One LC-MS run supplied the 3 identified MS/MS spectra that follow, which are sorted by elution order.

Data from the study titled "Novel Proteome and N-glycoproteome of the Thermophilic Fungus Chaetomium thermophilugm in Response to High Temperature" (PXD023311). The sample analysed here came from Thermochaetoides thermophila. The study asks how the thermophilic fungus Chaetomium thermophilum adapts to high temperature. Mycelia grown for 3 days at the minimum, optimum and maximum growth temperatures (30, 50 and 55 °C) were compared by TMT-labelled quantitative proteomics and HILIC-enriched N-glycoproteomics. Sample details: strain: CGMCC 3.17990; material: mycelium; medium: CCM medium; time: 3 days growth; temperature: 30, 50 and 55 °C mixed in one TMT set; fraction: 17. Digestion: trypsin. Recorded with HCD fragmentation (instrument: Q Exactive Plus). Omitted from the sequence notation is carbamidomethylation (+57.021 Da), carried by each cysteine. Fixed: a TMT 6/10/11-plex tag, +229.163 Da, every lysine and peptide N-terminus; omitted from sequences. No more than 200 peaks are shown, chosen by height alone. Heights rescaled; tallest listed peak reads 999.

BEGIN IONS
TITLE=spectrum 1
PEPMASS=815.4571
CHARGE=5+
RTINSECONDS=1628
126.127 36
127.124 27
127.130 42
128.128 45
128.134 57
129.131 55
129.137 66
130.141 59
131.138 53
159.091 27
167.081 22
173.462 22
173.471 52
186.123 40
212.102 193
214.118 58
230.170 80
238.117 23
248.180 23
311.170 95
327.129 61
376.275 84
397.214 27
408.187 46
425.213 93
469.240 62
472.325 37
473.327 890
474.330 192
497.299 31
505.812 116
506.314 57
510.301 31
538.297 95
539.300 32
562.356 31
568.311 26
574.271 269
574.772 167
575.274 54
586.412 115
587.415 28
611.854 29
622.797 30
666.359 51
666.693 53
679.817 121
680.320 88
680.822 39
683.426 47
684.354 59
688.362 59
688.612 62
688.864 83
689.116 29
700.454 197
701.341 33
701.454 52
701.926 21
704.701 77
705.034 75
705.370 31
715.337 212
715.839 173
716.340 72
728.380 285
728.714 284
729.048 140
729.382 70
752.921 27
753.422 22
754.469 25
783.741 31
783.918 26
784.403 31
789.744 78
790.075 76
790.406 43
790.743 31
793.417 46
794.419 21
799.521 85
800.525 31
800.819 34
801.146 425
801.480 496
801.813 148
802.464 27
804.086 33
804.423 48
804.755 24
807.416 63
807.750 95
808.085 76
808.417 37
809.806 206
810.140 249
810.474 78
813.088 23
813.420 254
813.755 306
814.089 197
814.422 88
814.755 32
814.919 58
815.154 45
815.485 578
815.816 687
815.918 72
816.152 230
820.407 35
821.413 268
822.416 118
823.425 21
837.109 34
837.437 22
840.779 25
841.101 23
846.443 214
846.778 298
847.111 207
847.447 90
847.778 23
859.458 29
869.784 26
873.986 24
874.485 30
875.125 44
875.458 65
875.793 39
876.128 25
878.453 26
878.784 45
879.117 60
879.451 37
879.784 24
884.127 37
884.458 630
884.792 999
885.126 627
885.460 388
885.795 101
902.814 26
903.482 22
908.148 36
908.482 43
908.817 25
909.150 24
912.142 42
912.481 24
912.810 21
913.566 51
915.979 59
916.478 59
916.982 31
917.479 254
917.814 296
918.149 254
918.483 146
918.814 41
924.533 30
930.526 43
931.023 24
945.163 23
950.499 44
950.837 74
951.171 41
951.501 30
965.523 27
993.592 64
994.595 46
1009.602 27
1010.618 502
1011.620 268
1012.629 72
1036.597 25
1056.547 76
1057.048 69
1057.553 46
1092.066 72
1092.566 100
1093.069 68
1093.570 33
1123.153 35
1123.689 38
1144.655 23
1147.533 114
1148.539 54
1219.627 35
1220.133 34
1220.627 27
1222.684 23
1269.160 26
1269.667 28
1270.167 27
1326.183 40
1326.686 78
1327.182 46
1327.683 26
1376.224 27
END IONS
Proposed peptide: YQYHPGGDPNAPLKDAPSAVNVVVIPNVNLPK with an M+2 precursor
Assignment confidence: 0.95
Other possibilities: YQYHPGGDPNAPLKDAPSAVN[+0.9840]VVVIPNVNLPK with an M+1 precursor, 0.05
The extra dalton could be deamidation or an isotope peak.
Intensity explained: 69%
Bonds covered: 24 of 31
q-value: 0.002
Observed mass: 4072.249 Da (M+2 peak)
Fragment annotation for the first candidate: reporter (126.127), reporter (127.124), reporter (127.130), reporter (128.128), reporter (128.134), reporter (129.131), reporter (129.137), reporter (130.141), reporter (131.138), int VN-28 (186.123), int PN (212.102), int VN (214.118), intact tag (230.170), int PNV (311.170), int DPN (327.129), y1 (376.275), int PNVN (425.213), int PSAVN (469.240), y2 (473.327), y2 isotope (474.330), y7-17^2 (497.299), y7^2 (505.812), y7^2 isotope (506.314), int PNVNL (538.297), int PNVNL isotope (539.300), y8^2 (562.356), int PSAVNV (568.311), b8^2 (574.271), b8^2 isotope (574.772), b8^2 2nd isotope (575.274), y3 (586.412), y3 isotope (587.415), b9^2 (622.797), b14^3 (666.359), b14^3 isotope (666.693), b10^2 (679.817), b10^2 isotope (680.320), b10^2 2nd isotope (680.822), y4-17 (683.426), b3 (684.354), y4 (700.454), y4 isotope (701.454), b15^3 (704.701), b15^3 isotope (705.034), b15^3 2nd isotope (705.370), b11^2 (715.337), b11^2 isotope (715.839), b11^2 2nd isotope (716.340), b16^3 (728.380), b16^3 isotope (728.714), b16^3 2nd isotope (729.048), b16^3 3rd isotope (729.382), int PLKDA (754.469), b18^3 (789.744), b18^3 isotope (790.075), b18^3 2nd isotope (790.406), b18^3 3rd isotope (790.743), a4 (793.417), a4 isotope (794.419), y5 (799.521), y5 isotope (800.525), b19^3 (813.420), b19^3 isotope (813.755), b19^3 2nd isotope (814.089), b19^3 3rd isotope (814.422), b13^2 (820.407), b4 (821.413), b4 isotope (822.416), b4 2nd isotope (823.425), b20^3 (846.443), b20^3 isotope (846.778), b20^3 2nd isotope (847.111), b20^3 3rd isotope (847.447), b21^3 (884.458), b21^3 isotope (884.792), b21^3 2nd isotope (885.126), b21^3 3rd isotope (885.460), y6 (913.566), b22^3 (917.479), b22^3 isotope (917.814), b22^3 2nd isotope (918.149), b22^3 3rd isotope (918.483), b23^3 (950.499), b23^3 isotope (950.837), b23^3 2nd isotope (951.171), b23^3 3rd isotope (951.501), y7-17 (993.592), y7-17 isotope (994.595), y7 (1010.618), y7 isotope (1011.620), y7 2nd isotope (1012.629), b15^2 (1056.547), b15^2 isotope (1057.048), b15^2 2nd isotope (1057.553), b16^2 (1092.066), b16^2 isotope (1092.566), b16^2 2nd isotope (1093.069), b16^2 3rd isotope (1093.570), b8 (1147.533), b8 isotope (1148.539), b19^2 (1219.627), b19^2 isotope (1220.133), b19^2 2nd isotope (1220.627), b20^2 (1269.160), b20^2 isotope (1269.667), b20^2 2nd isotope (1270.167), b21^2 (1326.183), b21^2 isotope (1326.686), b21^2 2nd isotope (1327.182), b21^2 3rd isotope (1327.683)

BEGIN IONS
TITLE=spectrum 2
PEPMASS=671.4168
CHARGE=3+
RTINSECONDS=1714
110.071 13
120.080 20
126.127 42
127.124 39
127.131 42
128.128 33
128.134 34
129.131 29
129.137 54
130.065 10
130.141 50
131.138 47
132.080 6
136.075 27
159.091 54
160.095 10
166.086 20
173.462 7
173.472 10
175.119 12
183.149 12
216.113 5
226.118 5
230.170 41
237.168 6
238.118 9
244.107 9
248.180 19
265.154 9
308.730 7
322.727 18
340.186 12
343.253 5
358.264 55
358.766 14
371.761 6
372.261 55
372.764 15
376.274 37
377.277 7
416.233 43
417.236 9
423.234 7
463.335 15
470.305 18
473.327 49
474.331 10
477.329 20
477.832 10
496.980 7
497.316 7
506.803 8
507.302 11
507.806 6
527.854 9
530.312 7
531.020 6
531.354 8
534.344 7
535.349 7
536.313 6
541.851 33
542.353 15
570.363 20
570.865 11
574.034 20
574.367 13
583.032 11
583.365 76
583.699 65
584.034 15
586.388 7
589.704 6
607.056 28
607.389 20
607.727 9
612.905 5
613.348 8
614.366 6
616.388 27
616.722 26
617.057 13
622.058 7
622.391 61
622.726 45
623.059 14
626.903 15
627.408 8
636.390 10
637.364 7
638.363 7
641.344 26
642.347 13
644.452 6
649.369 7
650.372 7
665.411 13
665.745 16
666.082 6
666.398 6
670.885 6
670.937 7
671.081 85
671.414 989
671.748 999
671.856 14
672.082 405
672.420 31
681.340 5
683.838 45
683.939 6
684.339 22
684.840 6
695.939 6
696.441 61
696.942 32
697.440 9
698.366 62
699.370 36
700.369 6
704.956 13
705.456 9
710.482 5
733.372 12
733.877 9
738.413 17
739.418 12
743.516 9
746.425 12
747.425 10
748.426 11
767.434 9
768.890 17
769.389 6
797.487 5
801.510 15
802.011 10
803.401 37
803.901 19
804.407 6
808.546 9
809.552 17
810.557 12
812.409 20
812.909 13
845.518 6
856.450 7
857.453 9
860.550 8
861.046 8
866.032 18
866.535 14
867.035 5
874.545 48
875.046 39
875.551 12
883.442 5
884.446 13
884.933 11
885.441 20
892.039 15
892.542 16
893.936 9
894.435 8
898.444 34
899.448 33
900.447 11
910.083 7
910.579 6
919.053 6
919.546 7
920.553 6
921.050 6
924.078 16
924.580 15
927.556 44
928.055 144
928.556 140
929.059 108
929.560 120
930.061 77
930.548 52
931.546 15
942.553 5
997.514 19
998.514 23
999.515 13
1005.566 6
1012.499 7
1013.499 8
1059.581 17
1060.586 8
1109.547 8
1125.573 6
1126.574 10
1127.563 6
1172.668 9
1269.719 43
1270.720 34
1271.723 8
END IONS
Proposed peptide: GKVPLEGIRPIEVF
Assignment confidence: 0.99
Intensity explained: 56%
Bonds covered: 10 of 13
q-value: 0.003
Observed mass: 2011.229 Da
Cleavage: one end was not made by the enzyme
Fragment annotation: imm(F) (120.080), reporter (126.127), reporter (127.124), reporter (127.131), reporter (128.128), reporter (128.134), reporter (129.131), reporter (129.137), reporter (130.141), reporter (131.138), y1 (166.086), intact tag (230.170), y2 (265.154), b2^2 (322.727), int PLE (340.186), b3^2 (372.261), b3^2 isotope (372.764), b5^2 (477.329), b5^2 isotope (477.832), b6^2 (541.851), b6^2 isotope (542.353), b7^2 (570.363), b7^2 isotope (570.865), b8^2 (626.903), b8^2 isotope (627.408), b2 (644.452), parent-18^3 (665.411), parent-18^3 isotope (665.745), parent-18^3 2nd isotope (666.082), parent^3 (671.414), parent^3 isotope (671.748), parent^3 2nd isotope (672.082), parent^3 3rd isotope (672.420), b9-17^2 (696.441), b9-17^2 isotope (696.942), b9-17^2 2nd isotope (697.440), b9^2 (704.956), b9^2 isotope (705.456), b3 (743.516), b11-17^2 (801.510), b11-17^2 isotope (802.011), b12-17^2 (866.032), b12-17^2 isotope (866.535), b12-17^2 2nd isotope (867.035), b12^2 (874.545), b12^2 isotope (875.046), b12^2 2nd isotope (875.551), b13^2 (924.078), b13^2 isotope (924.580), y9 (1059.581), y9 isotope (1060.586), y10 (1172.668), y11 (1269.719), y11 isotope (1270.720), y11 2nd isotope (1271.723)

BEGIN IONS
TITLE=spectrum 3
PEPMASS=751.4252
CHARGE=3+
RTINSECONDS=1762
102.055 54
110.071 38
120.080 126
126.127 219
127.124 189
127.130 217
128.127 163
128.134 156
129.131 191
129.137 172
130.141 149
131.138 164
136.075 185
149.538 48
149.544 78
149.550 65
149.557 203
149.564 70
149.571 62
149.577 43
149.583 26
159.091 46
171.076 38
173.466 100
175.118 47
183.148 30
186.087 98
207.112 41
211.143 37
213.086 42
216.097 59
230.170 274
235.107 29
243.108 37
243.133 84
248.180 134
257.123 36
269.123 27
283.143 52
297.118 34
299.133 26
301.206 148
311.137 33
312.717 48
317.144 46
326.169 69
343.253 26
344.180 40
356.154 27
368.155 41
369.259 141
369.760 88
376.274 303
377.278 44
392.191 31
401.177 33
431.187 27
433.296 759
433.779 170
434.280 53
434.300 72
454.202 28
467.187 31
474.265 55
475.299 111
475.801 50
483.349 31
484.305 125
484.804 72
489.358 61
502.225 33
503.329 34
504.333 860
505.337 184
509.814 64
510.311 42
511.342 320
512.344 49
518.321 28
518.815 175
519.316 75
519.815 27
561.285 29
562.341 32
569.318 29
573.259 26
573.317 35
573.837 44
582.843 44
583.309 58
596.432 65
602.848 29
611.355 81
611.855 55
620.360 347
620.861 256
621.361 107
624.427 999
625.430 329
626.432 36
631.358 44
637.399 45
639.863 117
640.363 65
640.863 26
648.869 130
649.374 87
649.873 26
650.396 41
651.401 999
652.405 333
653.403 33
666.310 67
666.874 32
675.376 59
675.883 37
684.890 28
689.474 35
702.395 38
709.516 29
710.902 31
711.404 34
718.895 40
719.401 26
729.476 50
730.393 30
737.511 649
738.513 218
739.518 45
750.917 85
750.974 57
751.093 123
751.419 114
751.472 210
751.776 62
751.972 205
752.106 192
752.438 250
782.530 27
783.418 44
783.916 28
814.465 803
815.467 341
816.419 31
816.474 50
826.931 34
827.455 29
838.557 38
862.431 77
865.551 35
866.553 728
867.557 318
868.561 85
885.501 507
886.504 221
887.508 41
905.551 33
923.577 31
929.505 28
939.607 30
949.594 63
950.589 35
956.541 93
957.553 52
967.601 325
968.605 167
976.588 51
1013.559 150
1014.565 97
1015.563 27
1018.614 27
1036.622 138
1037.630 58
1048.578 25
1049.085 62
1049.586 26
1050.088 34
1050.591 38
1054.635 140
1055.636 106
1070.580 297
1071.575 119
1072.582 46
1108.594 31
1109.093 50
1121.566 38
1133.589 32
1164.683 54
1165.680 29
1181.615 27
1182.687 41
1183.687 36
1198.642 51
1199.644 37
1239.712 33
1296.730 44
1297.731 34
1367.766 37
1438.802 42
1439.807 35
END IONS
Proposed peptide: APIILQ[+0.9840]TSQGGAAYFAGK
Assignment confidence: 0.99
Intensity explained: 67%
Bonds covered: 16 of 17
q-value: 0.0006
Observed mass: 2251.254 Da
Fragment annotation: imm(F) (120.080), reporter (126.127), reporter (127.124), reporter (127.130), reporter (128.127), reporter (128.134), reporter (129.131), reporter (129.137), reporter (130.141), reporter (131.138), imm(Y) (136.075), int PI-28 (183.148), int QG (186.087), int AY-28 (207.112), int PI (211.143), int SQ (216.097), intact tag (230.170), int AY (235.107), int QGG (243.108), int LQ[+0.9840] (243.133), int GGAA (257.123), int YF-28 (283.143), int TSQ-18 (299.133), b1 (301.206), int YF (311.137), int TSQ (317.144), int LQ[+0.9840]T-18 (326.169), int LQ[+0.9840]T (344.180), y1 (376.274), y1 isotope (377.278), y2 (433.296), y2 isotope (434.300), a3 (483.349), y3 (504.333), y3 isotope (505.337), b3 (511.342), b3 isotope (512.344), a4 (596.432), b4 (624.427), b4 isotope (625.430), b4 2nd isotope (626.432), y4 (651.401), y4 isotope (652.405), y4 2nd isotope (653.403), a5 (709.516), b5 (737.511), b5 isotope (738.513), b5 2nd isotope (739.518), y5 (814.465), y5 isotope (815.467), y5 2nd isotope (816.474), a6 (838.557), b6 (866.553), b6 isotope (867.557), b6 2nd isotope (868.561), y6 (885.501), y6 isotope (886.504), y6 2nd isotope (887.508), a7 (939.607), b7-18 (949.594), b7-18 isotope (950.589), y7 (956.541), b7 (967.601), b7 isotope (968.605), y8 (1013.559), y8 isotope (1014.565), y8 2nd isotope (1015.563), b8-18 (1036.622), b8-18 isotope (1037.630), b8 (1054.635), b8 isotope (1055.636), y9 (1070.580), y9 isotope (1071.575), y9 2nd isotope (1072.582), b9-18 (1164.683), b9-18 isotope (1165.680), y10-17 (1181.615), b9 (1182.687), b9 isotope (1183.687), y10 (1198.642), y10 isotope (1199.644), b10 (1239.712), b11 (1296.730), b11 isotope (1297.731), b12 (1367.766), b13 (1438.802), b13 isotope (1439.807)